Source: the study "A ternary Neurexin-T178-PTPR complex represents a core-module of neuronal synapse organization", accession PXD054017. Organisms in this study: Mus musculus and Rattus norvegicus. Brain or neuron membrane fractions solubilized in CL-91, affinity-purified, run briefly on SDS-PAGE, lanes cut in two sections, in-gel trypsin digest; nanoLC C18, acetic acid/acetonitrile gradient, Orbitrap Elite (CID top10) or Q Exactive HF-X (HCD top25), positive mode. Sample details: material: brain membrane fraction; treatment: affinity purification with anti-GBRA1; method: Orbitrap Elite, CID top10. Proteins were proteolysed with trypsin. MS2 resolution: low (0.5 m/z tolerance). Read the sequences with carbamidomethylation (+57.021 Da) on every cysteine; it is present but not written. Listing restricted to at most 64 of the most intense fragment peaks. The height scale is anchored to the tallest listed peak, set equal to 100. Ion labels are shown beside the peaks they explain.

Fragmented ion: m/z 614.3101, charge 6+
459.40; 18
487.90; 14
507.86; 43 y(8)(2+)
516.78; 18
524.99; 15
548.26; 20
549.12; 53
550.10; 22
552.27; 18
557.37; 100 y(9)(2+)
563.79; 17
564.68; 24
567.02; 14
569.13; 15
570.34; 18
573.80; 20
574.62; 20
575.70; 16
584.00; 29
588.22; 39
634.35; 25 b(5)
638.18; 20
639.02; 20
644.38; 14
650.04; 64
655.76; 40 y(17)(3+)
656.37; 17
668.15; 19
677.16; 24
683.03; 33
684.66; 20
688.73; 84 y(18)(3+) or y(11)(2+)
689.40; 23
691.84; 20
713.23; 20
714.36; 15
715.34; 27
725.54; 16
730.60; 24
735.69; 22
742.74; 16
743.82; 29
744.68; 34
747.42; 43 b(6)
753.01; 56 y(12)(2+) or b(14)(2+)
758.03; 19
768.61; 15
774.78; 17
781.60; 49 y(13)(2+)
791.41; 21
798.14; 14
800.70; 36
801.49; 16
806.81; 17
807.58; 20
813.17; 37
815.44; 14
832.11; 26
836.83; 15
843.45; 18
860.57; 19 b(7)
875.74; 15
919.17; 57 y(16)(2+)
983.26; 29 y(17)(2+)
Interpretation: LNQYDLLGQTVDSGIVQSSTGEYVVMTTHFHLK - very likely, 90%
Formula: C163H254N42O53S; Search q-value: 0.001; Species: Mus musculus; Observed mass: 3679.817 Da; Order not shown by the fragments: L1-D5, G8-V16, S18-T20, G21-V24, M26-K33